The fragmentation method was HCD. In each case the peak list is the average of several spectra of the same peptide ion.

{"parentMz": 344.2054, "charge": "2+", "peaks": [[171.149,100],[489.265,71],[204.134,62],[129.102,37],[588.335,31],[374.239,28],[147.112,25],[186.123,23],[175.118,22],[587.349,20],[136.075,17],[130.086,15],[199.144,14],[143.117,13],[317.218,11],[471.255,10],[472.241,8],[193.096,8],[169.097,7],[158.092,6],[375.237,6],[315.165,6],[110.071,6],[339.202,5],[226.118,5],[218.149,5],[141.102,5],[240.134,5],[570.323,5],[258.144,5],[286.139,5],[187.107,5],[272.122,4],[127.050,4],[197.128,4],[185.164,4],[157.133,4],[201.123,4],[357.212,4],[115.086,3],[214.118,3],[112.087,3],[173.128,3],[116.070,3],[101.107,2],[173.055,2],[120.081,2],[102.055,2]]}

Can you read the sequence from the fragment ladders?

The precursor's neutral mass is 686.396 Da, given m/z 344.2054 and charge 2+.

Starting from water plus a proton (19.018), the y series reads from the C-terminus:
y1 147.112: +128.094 = K
y2 204.134: +57.022 = G
y3 317.218: +113.084 = L/I
y4 374.239: +57.021 = G
y5 489.265: +115.026 = possibly D
y6 588.335: +99.070 = V
Going from the last y ion to the whole peptide (MH+): 99.07 = V

The steps fix VV<gap 115.026>GLGK, where a mass stands for residues that they leave open. Each L may be isoleucine.

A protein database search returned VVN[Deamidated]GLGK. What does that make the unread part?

115.026 Da is N[Deamidated], whose residues add up to 115.027.
Total: 686.396 Da calculated, 686.396 Da from the precursor.

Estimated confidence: 99%
Fragment ions: 101.11 [immonium K]; 129.10 [y1-H2O]; 130.09 [y1-NH3]; 147.11 [y1]; 171.15 [a2]; 173.06 [internal N[Deamidated]G]; 186.12 [y2-H2O]; 187.11 [y2-NH3]; 199.14 [b2]; 204.13 [y2]; 272.12 [internal VN[Deamidated]G]; 286.14 [internal N[Deamidated]GL]; 317.22 [y3]; 357.21 [y4-NH3]; 374.24 [y4]; 375.24 [y4+i]; 472.24 [y5-NH3]; 489.27 [y5]; 588.34 [y6]